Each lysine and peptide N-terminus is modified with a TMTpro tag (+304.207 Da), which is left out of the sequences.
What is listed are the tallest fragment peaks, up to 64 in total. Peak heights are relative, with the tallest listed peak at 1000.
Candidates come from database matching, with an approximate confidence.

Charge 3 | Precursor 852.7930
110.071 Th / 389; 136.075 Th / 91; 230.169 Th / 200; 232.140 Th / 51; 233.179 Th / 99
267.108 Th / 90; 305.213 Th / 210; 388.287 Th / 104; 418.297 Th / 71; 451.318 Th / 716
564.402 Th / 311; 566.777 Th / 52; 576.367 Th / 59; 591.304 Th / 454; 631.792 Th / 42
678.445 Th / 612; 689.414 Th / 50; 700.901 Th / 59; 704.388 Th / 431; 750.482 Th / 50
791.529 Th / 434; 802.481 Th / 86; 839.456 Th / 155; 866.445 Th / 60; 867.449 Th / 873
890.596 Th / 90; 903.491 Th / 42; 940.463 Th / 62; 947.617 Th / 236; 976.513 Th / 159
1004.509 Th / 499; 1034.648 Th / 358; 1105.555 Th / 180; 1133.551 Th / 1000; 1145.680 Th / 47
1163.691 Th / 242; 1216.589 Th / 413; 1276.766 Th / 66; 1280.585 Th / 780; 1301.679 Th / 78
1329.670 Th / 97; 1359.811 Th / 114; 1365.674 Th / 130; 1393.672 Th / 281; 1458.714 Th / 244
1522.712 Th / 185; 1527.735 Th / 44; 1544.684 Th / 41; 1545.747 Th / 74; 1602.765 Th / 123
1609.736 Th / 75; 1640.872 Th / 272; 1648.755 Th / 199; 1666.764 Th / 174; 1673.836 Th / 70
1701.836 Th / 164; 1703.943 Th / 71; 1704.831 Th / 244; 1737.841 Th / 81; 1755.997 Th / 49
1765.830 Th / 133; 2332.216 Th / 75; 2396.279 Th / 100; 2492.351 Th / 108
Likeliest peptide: GNDLYHEM[Oxidation]IESGVINLK
Confidence in the match: 99%
Calculated mass: 2555.3551 Da
Precursor error: +0.8 ppm
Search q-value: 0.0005
Protein match: ATP synthase F(1) complex catalytic subunit beta, mitochondrial (Atp5f1b, P56480)
Location: 243-259
Observed mass: 2555.357 Da
What each peak is:
110.071,immonium H
136.075,immonium Y
267.108,internal HE
305.213,intact tag
451.318,y1
564.402,y2
591.304,b3
631.792,b8-H2O^2
678.445,y3
704.388,b4
791.529,y4
839.456,a5
867.449,b5
890.596,y5
947.617,y6
976.513,a6
1004.509,b6
1034.648,y7
1105.555,a7
1133.551,b7
1145.680,y8-H2O
1163.691,y8
1216.589,b8-CH4SO
1276.766,y9
1280.585,b8
1329.670,b9-CH4SO
1359.811,y10-CH4SO
1365.674,a9
1393.672,b9
1458.714,b10-CH4SO
1522.712,b10
1545.747,b11-CH4SO
1602.765,b12-CH4SO
1609.736,b11
1648.755,b12-H2O
1666.764,b12
1701.836,b13-CH4SO
1737.841,a13
1765.830,b13

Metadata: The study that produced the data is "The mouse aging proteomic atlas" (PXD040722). Taxonomy: Mus musculus. Sample conditions: strain: C57BL/6J; genotype: wild type; mixed in run: ages 6, 15, 24 and 30 months. The sample was digested using trypsin. Analysis was carried out on Orbitrap Fusion Lumos.